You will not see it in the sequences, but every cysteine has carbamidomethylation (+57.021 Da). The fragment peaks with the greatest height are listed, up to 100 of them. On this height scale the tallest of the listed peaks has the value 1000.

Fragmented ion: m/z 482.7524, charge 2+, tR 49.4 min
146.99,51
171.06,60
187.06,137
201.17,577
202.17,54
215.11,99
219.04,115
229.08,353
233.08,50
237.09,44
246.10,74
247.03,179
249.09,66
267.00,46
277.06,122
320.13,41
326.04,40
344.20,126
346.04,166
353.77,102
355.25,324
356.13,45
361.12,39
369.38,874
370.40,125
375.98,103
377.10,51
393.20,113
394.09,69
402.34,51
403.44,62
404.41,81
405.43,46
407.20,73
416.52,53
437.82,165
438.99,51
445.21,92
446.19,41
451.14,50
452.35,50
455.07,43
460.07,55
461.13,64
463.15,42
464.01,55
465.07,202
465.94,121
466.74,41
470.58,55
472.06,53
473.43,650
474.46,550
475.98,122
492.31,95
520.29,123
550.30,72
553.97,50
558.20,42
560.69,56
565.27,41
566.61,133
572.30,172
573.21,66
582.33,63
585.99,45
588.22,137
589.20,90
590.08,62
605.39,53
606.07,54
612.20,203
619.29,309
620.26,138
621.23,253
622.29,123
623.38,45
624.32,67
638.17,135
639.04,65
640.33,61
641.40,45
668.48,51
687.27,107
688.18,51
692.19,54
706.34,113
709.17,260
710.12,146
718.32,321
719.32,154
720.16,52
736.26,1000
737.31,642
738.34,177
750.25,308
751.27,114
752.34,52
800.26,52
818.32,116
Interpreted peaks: 146.99 -> y1; 246.10 -> y2; 393.20 -> y3; 492.31 -> y4; 621.23 -> y5; 736.26 -> y6; 229.08 -> b2; 344.20 -> b3; 572.30 -> b5; 818.32 -> b7; 326.04 -> b3-18; 455.07 -> b4-18; 201.17 -> a2; 573.21 -> b5 isotope; 622.29 -> y5 isotope
Top candidate: DLDEVFVK
Match confidence: 99%
Close rivals: none
Precursor mass error: -1.1 ppm; Explained intensity: 23%; Backbone bonds with an ion: 6 of 7; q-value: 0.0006; Precursor neutral mass: 963.490 Da; Stretches of unproven order: D1-L2

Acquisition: Proteolytic enzyme: trypsin. Fragmentation used: CID. Fragment m/z values are accurate only to about 0.5.